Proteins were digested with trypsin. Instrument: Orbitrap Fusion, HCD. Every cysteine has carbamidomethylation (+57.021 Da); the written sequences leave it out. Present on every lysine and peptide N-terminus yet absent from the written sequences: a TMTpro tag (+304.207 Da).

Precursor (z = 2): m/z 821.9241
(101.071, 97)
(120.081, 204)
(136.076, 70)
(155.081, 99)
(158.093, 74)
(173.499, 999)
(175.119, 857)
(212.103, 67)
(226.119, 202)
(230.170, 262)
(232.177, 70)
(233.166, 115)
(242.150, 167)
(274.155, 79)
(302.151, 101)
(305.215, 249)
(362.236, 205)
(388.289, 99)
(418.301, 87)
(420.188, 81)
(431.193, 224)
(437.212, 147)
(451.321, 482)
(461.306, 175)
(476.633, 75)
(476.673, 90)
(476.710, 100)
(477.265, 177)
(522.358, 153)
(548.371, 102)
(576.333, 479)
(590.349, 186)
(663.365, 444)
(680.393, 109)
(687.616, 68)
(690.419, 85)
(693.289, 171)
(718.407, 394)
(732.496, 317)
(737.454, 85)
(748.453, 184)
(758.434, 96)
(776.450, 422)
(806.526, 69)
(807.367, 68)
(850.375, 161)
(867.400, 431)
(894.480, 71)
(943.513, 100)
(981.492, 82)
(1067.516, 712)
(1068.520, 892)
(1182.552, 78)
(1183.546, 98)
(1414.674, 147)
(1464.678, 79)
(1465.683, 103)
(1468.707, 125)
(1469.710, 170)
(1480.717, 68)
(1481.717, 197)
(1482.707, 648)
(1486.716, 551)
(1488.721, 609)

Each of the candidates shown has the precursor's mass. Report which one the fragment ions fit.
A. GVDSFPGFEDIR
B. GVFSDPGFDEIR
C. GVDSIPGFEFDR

C
The b and y ion matches total 8 for A, 5 for B and 10 for C.

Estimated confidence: very high
Annotation:
y1 175.119
y3 437.212
y7 867.400
y9 1067.516
y10 1182.552
b1 362.236
b2 461.306
b3 576.333
b4 663.365
b5 776.450
y1-NH3 158.093
y3-NH3 420.188
y7-NH3 850.375
b5-H2O 758.434
a5 748.453
internal PGF 302.151
internal PGFE 431.193
internal PGFEFD 693.289
Imm-F 120.081
intact tag 305.215
y9 isotope 1068.520
y10 isotope 1183.546